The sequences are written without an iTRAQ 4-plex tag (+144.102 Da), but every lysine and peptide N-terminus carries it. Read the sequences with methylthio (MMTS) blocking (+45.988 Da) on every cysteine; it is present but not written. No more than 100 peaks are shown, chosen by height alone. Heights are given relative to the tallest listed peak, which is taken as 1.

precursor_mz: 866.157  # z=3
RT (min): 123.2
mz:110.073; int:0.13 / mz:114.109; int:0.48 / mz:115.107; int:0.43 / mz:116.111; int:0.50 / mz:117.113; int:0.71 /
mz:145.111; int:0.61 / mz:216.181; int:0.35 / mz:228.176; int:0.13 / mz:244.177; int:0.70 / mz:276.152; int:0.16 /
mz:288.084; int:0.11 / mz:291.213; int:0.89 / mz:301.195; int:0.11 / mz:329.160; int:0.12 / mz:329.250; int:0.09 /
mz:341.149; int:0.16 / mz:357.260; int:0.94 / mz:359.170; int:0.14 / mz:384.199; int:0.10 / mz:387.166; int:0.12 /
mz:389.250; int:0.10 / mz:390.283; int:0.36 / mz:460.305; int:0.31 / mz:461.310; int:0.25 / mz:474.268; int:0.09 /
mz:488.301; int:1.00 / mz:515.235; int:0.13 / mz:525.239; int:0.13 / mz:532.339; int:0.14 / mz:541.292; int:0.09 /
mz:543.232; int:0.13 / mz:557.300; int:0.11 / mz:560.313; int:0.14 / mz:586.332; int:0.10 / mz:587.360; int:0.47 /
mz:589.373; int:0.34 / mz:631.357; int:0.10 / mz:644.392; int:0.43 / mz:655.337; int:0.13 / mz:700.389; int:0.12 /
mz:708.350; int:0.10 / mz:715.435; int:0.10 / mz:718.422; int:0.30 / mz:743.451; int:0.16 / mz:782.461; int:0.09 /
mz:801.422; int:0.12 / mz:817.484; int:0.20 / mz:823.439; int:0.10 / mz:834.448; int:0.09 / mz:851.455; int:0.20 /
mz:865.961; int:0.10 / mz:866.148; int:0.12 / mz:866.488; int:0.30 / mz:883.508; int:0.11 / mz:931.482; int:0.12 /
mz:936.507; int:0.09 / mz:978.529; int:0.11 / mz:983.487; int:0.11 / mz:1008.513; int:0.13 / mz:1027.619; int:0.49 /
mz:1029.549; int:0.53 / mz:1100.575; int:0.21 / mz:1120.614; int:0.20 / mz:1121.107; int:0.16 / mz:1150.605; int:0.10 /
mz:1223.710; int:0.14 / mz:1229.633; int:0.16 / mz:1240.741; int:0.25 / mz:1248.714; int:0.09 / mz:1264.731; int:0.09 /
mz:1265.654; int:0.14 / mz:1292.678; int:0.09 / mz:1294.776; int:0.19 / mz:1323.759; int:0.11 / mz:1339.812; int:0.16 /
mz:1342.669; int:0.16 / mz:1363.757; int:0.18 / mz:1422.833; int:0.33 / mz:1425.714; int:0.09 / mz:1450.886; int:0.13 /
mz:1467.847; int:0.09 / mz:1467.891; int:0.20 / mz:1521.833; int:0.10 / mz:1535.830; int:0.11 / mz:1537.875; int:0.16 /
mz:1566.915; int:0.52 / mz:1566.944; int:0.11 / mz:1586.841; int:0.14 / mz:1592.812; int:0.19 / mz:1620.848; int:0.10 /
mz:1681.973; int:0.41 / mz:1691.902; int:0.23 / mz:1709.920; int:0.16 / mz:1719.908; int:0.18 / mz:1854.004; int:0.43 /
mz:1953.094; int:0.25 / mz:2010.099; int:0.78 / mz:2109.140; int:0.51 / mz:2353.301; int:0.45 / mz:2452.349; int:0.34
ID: VLMVGVGDDVQVGRPLVEGAAVK
Posterior probability: 99%
Mods: only the fixed ones; Chemical formula: C109[13C]6H198N30[15N]2O33S; Calculated mass: 2595.4662 Da; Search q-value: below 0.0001
Peaks accounted for: 114.11 [reporter]; 115.11 [reporter]; 116.11 [reporter]; 117.11 [reporter]; 216.18 [a(1)]; 244.18 [b(1)]; 291.21 [y(1)]; 357.26 [b(2)]; 390.28 [y(2)]; 460.31 [a(3)]; 488.30 [b(3)]; 587.36 [b(4)]; 589.37 [y(5)]; 644.39 [b(5)]; 718.42 [y(6)]; 743.45 [b(6)]; 782.46 [b(7)-H2O]; 817.48 [y(7)]; 1027.62 [y(9)]; 1120.61 [y(21)(2+)]; 1121.11 [y(21)(2+) 13C]; 1223.71 [y(11)-NH3]; 1240.74 [y(11)]; 1339.81 [y(12)]; 1467.89 [y(13)]; 1566.94 [y(14)]; 1681.97 [y(15)]; 1854.00 [y(17)]; 1953.09 [y(18)]; 2010.10 [y(19)]; 2109.14 [y(20)]; 2353.30 [y(22)]

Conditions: The sample originates from Acidithiobacillus ferrooxidans ATCC 53993. Recorded for this sample: strain: ATCC 53993; material: cells; itraq mix: control (114), adapted to 100 mM CdSO4 (115), 60 min shock in 75 mM CdSO4 (116). The digest was prepared with trypsin. Instrument: TripleTOF 5600.